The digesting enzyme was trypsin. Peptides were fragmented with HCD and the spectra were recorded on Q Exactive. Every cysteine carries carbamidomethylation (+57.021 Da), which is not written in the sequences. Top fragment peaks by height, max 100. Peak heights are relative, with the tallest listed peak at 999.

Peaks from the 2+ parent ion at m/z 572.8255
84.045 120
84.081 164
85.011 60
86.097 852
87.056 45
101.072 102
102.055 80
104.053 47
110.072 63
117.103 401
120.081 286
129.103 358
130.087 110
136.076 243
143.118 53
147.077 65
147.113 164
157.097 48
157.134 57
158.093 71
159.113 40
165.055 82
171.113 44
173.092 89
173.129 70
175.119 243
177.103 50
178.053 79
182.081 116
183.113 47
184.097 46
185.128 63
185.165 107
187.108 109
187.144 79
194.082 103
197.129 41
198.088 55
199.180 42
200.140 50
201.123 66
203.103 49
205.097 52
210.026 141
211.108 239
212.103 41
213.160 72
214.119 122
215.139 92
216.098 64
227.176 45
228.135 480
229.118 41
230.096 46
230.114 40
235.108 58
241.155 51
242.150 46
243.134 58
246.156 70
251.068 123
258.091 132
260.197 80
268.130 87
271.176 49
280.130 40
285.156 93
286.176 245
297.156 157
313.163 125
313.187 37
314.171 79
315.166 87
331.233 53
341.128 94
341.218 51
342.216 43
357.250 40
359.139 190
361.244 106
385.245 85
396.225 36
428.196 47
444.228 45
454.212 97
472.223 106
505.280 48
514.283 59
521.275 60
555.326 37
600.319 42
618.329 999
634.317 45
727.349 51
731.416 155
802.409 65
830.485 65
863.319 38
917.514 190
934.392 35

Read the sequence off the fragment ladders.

Precursor: m/z 572.8255; charge: 2+; neutral mass: 1143.636 Da.

We read the y series from the C-terminus, starting from water plus a proton (19.018):
y1 147.113: +128.095 = K
y2 260.197: +113.084 = L/I
y3 361.244: +101.047 = T
y4 521.275: +160.031 = C(+57.02)
y5 618.329: +97.054 = P
y6 731.416: +113.087 = L/I
y7 830.485: +99.069 = V
y8 917.514: +87.029 = S
From the last y ion to the intact peptide (MH+): 227.13 = possibly A + R, or L/I + N, or Q + V (order not shown)

b series (read from the N-terminus; start 1.007, a proton):
b2 228.135: +227.128 = possibly A + R, or L/I + N, or Q + V (order not shown)
b3 315.166: +87.031 = S

These steps get as far as [227.128]SVLPCTLK, leaving the gaps open. Leu and Ile weigh the same, so both are written L.

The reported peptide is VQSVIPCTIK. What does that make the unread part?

- VQ: calculated 227.127, observed 227.128
Whole peptide: calculated 1143.632 Da, measured 1143.636.

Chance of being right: 99%
Labelled peaks:
  84.045 Imm-Q-NH3
  84.081 Imm-K-NH3
  86.097 Imm-L/I
  101.072 Imm-Q
  129.103 y1-H2O
  130.087 y1-NH3
  147.113 y1
  200.140 a2
  211.108 b2-NH3
  228.135 b2
  260.197 y2
  297.156 b3-H2O
  315.166 b3
  341.128 internal PCT-H2O
  359.139 internal PCT
  361.244 y3
  396.225 b4-H2O
  472.223 internal IPCT
  514.283 y9-H2O²⁺
  521.275 y4
  600.319 y5-H2O
  618.329 y5
  731.416 y6
  830.485 y7
  917.514 y8